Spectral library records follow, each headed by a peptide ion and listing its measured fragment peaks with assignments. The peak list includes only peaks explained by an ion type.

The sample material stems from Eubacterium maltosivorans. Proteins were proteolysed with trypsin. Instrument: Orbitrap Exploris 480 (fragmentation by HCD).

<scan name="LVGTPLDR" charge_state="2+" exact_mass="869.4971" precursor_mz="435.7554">
<masses>175.1186 185.1644 213.1606 500.2797 640.3325 658.3497 757.4146</masses>
<heights>158 604 120 238 90 999 158</heights>
<ann>"y1" "a2" "b2" "y4" "y6-H2O" "y6" "y7"</ann>
</scan>
Reliability: firm, 99%